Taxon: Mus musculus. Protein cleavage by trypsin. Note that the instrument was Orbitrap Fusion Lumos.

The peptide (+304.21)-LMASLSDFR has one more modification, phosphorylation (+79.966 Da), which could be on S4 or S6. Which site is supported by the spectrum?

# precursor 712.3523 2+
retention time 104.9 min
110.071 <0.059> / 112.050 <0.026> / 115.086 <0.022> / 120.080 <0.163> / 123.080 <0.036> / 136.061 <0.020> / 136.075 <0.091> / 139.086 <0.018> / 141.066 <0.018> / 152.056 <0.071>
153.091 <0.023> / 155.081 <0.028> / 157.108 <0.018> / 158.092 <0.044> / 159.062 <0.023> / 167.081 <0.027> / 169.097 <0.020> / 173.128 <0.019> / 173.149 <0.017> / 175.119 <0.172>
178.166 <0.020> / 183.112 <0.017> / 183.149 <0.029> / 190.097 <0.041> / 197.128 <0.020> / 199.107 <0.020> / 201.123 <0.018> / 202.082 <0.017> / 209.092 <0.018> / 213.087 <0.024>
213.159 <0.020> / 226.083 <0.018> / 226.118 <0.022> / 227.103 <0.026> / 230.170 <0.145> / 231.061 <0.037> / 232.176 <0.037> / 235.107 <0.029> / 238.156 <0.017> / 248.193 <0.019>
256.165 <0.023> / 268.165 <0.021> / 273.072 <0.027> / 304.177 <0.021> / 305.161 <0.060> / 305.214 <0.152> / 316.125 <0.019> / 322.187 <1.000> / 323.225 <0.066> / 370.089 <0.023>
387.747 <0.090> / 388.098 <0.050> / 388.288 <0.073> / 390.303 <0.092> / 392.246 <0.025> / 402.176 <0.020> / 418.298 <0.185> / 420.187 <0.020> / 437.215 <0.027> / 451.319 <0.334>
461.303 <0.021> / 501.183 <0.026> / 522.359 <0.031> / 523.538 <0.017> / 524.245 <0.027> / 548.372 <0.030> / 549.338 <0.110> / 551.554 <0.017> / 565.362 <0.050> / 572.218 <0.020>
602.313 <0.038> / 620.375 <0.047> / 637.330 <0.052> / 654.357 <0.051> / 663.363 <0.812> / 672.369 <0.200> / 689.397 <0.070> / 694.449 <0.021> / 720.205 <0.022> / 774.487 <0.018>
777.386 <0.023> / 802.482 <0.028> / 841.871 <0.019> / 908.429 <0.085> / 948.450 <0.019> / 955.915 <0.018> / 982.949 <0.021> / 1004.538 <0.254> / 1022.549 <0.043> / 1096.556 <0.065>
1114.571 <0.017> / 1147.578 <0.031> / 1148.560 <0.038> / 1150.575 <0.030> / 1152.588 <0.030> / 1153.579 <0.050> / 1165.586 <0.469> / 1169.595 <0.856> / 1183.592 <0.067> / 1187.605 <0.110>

S4 fits y4 at 524.245 and y5 at 637.330; the alternative, S6, fails to. The modified site is S4, giving (+304.21)-LMAS(+79.97)LSDFR.

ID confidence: 99%
Peaks accounted for: imm(F) 120.080; y1-H2O 157.108; y1-NH3 158.092; int(LS-CO) 173.128; y1 175.119; int(LS-H2O) 183.112; int(LS) 201.123; y2-H2O 304.177; y2-NH3 305.161; whole tag 305.214; y2 322.187; a1 390.303; b1 418.298; y3-NH3 420.187; y3 437.215; y4 524.245; b2 549.338; b3 620.375; y5 637.330; precursor-H3PO4²⁺ 663.363; b4-H3PO4 689.397; y7-H3PO4 777.386; b5-H3PO4 802.482; y8-H3PO4 908.429; b7-H3PO4 1004.538